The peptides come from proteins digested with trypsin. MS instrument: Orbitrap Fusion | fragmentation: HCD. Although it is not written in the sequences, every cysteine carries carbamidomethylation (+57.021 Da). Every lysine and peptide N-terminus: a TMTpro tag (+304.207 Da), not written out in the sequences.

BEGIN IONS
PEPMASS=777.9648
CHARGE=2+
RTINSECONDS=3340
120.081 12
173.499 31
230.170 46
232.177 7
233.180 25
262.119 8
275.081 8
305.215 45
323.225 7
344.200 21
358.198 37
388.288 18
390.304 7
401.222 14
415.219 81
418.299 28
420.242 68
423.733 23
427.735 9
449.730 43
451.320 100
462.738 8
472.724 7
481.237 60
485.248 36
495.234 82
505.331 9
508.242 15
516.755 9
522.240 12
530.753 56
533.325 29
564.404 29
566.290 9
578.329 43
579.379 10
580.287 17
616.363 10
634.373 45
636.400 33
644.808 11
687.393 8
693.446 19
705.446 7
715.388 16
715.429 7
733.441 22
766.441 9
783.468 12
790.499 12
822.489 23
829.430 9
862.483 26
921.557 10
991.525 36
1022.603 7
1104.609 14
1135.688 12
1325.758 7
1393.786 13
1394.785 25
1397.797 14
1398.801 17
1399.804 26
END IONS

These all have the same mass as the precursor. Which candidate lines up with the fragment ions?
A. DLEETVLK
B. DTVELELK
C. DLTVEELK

It's C: DLTVEELK.

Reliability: high, 99%
Peak labels: 305.215 (intact tag); 420.242 (b1); 451.320 (y1); 505.331 (a2); 533.325 (b2); 564.404 (y2); 616.363 (b3-H2O); 634.373 (b3); 693.446 (y3); 705.446 (a4); 715.429 (b4-H2O); 733.441 (b4); 822.489 (y4); 862.483 (b5); 921.557 (y5); 991.525 (b6); 1022.603 (y6); 1104.609 (b7); 1135.688 (y7)